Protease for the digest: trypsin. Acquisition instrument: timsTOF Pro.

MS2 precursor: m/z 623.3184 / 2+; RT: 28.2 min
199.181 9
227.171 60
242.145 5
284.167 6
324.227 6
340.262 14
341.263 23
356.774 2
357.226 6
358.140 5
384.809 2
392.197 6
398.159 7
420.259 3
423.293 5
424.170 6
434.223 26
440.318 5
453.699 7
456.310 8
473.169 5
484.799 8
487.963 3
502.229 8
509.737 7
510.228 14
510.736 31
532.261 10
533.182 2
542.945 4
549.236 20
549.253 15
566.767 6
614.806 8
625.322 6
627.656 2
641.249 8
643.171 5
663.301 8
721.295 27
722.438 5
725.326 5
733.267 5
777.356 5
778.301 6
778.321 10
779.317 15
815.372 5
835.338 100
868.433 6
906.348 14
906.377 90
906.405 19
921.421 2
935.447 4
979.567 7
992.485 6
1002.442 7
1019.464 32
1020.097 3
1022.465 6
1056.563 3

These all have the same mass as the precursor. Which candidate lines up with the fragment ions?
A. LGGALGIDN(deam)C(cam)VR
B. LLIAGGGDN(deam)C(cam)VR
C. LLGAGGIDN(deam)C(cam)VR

Option B. Ion types: b and y; matched: 4 for A, 12 for B and 7 for C.

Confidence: 99%
Assignments: 835.338 is y8, 906.377 is y9, 227.171 is b2, 1019.464 is y10, 721.295 is y6, 434.223 is y3, 549.253 is y4, 510.228 is y10++, 340.262 is b3, 778.321 is y7, 199.181 is a2, 614.806 is parent-NH3++, 1002.442 is y10-NH3, 453.699 is y9++, 566.767 is y11++